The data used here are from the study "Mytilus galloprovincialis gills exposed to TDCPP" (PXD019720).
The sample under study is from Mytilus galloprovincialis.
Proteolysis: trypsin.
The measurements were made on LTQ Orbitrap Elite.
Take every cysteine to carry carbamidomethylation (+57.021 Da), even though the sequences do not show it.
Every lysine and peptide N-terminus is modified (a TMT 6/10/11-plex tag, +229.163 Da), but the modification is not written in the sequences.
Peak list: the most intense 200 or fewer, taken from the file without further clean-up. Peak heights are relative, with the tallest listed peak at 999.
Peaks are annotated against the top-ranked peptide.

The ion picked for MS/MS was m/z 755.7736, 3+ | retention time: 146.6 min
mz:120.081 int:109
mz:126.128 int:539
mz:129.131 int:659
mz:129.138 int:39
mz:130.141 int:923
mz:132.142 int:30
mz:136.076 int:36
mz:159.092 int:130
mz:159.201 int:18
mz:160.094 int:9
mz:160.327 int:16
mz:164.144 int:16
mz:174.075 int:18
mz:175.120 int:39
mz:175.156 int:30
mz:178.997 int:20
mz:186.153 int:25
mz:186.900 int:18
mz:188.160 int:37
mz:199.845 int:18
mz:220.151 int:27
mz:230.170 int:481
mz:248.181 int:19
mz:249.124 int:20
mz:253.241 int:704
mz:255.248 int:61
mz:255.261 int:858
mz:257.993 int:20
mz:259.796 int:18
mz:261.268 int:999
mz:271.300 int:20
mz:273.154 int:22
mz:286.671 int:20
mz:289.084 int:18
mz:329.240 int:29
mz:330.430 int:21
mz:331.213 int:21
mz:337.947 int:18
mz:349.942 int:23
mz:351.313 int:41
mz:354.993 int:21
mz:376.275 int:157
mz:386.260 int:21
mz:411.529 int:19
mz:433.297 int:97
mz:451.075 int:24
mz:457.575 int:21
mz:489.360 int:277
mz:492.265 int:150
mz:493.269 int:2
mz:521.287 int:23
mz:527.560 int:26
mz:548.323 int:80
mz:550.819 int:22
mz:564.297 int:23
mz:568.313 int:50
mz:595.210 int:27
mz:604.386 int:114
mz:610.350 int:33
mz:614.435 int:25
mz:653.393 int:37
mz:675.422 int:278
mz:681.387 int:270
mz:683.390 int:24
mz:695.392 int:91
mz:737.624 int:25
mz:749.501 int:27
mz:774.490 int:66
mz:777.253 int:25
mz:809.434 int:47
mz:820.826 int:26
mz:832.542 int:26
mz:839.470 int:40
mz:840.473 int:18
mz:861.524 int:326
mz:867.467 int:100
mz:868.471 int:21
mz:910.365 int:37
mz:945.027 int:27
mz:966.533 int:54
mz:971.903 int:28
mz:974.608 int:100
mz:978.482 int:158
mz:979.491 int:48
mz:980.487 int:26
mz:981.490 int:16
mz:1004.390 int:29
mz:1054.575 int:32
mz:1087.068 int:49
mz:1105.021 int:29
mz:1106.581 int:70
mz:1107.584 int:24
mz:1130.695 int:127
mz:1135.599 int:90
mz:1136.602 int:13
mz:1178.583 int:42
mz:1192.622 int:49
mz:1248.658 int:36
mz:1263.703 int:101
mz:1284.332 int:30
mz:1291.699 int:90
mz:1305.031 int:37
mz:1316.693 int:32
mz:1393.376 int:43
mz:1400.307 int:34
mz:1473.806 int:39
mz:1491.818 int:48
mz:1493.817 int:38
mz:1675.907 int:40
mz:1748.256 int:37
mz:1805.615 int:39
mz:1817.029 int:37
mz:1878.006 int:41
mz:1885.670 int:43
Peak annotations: F immonium at 120.081, reporter ion at 126.128, reporter ion at 129.131, reporter ion at 129.138, reporter ion at 130.141, intact tag at 230.170, y1 at 376.275, y2 at 489.360, b2 at 492.265, b2 M+1 at 493.269, b6(2+) at 568.313, y3 at 604.386, y4 at 675.422, y5 at 774.490, y6 at 861.524, y7 at 974.608, y9 at 1130.695, a8 at 1263.703, b8 at 1291.699, b10-H2O at 1473.806, b10 at 1491.818
Peptide matches: {"FDKNGDGVISVADLK": 0.99}
PTMs: only the fixed ones
Molecular formula: C93[13C]12H172N21[15N]3O30
Calculated monoisotopic mass: 2264.2985 Da
Error: +0.2 ppm
Share of listed intensity explained: 44%
Backbone bonds with an ion: 9 of 14
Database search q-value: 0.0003
Protein match: EF-hand domain-containing protein (MGAL_10B017415, A0A8B6ELY9)
Protein positions: 77-91
Protein's organism: Mytilus galloprovincialis
Order not shown by the fragments: F1-D2, K3-D6, G7-V8